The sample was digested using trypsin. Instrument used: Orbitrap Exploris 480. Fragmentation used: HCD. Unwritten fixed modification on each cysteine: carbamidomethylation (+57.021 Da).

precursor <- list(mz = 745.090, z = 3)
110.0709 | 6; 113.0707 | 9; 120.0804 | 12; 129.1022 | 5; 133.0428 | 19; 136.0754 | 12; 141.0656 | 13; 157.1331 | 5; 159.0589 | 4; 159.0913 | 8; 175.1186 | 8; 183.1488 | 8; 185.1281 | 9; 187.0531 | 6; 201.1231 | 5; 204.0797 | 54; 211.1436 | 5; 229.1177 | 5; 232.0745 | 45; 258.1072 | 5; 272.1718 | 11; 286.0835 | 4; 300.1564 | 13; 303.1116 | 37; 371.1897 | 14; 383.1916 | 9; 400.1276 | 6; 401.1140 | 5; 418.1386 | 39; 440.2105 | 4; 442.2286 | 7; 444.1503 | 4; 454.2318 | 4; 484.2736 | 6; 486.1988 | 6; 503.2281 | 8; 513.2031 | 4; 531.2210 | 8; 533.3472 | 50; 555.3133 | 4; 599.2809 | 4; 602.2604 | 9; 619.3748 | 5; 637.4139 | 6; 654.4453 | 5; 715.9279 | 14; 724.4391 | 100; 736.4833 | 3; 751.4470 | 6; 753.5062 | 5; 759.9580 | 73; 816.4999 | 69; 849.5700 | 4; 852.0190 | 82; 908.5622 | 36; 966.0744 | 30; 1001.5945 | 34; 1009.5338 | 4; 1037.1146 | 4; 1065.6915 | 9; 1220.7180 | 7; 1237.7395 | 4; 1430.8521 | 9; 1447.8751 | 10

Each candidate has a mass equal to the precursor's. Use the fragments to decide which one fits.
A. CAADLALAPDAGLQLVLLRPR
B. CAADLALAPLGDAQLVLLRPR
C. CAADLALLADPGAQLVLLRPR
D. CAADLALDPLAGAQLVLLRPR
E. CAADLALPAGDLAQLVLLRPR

CAADLALAPLGDAQLVLLRPR, choice B. Matched b and y fragment ions: 18 for A, 22 for B, 18 for C, 18 for D and 18 for E.

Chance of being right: 0.99
Assignments: 175.1186 [y1 +R] | 272.1718 [y2 +P] | 654.4453 [y5 +LLR] | 753.5062 [y6 +V] | 1065.6915 [y9 +AQL] | 533.3472 [y9++] | 1237.7395 [y11 +GD] | 619.3748 [y11++] | 1447.8751 [y13 +PL] | 724.4391 [y13++] | 759.9580 [y14++ +A] | 816.4999 [y15++ +L] | 852.0190 [y16++ +A] | 908.5622 [y17++ +L] | 966.0744 [y18++ +D] | 1001.5945 [y19++ +A] | 1037.1146 [y20++ +A] | 232.0745 [b2 +CA] | 303.1116 [b3 +A] | 418.1386 [b4 +D] | 531.2210 [b5 +L] | 602.2604 [b6 +A] | 637.4139 [y5-NH3] | 736.4833 [y6-NH3] | 849.5700 [y7-NH3] | 1220.7180 [y11-NH3] | 1430.8521 [y13-NH3] | 715.9279 [y13-NH3++] | 751.4470 [y14-NH3++] | 400.1276 [b4-H2O] | 133.0428 [a1] | 204.0797 [a2] | 503.2281 [a5] | 157.1331 [internal LA-CO] | 183.1488 [internal PL-CO] | 185.1281 [internal LA] | 201.1231 [internal DL-CO] | 211.1436 [internal PL] | 229.1177 [internal DL] | 258.1072 [internal AAD] | 300.1564 [internal ADL] | 371.1897 [internal AADL] | 383.1916 [internal PLGD] | 454.2318 [internal PLGDA]